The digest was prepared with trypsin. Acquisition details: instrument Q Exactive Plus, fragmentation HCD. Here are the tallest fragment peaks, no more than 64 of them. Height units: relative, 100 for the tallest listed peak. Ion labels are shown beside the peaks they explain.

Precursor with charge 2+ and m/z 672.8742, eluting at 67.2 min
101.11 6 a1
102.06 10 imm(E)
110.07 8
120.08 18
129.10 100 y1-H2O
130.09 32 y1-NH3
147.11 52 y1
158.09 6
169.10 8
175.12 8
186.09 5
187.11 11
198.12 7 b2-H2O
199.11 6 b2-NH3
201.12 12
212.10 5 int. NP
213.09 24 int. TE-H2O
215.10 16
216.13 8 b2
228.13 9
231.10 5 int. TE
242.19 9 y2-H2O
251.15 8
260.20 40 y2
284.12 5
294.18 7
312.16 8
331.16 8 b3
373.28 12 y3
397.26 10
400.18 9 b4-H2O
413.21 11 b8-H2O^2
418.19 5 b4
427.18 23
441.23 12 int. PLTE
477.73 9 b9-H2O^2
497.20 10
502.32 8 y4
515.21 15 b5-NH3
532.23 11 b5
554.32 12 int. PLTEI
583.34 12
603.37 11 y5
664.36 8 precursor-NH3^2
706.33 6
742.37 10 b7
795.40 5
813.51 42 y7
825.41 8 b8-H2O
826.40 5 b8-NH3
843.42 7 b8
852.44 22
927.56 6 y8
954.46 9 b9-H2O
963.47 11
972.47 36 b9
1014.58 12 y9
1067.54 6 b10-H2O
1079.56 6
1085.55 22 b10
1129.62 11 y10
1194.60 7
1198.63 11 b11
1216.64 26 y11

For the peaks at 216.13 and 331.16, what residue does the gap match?
The gap equals 115.03 and corresponds to aspartate (D), which has a residue mass of 115.03.

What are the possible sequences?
{"KSDSNPLTEILK": "99%"}
Further peaks fit a co-eluting peptide: VDINAPDVDVQGPDWHLK, charge 3, m/z 673.34; its peaks: b2 215.10, y3 397.26, y4 583.34, y7 852.44, y9 1079.56, y10 1194.60